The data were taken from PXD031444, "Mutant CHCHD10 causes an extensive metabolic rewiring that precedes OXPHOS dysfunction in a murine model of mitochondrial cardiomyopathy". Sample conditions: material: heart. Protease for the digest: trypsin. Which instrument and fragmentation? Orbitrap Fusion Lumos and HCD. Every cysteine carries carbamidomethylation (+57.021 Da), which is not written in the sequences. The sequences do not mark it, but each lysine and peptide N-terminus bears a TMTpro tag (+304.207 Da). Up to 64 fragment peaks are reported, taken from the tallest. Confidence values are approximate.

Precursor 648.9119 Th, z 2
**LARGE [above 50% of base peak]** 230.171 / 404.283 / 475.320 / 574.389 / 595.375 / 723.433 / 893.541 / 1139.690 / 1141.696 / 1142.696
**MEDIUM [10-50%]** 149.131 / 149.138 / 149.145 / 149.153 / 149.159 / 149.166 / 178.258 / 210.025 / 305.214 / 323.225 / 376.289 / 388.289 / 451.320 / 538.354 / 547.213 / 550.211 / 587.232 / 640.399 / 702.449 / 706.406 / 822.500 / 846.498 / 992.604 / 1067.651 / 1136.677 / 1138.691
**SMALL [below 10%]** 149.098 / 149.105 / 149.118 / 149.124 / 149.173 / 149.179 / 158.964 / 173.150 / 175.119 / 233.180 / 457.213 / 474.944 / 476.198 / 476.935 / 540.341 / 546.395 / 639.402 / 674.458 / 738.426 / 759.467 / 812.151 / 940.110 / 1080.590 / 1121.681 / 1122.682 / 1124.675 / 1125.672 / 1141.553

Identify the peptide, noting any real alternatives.
VAVQGSK (confidence 0.99)

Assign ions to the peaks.
305.21 is intact tag, 376.29 is a1, 404.28 is b1, 451.32 is y1, 475.32 is b2, 538.35 is y2, 546.40 is a3, 574.39 is b3, 595.38 is y3, 640.40 is precursor-NH3^2+, 674.46 is a4, 702.45 is b4, 706.41 is y4-NH3, 723.43 is y4, 759.47 is b5, 822.50 is y5, 846.50 is b6, 893.54 is y6

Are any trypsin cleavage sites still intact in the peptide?
None were missed.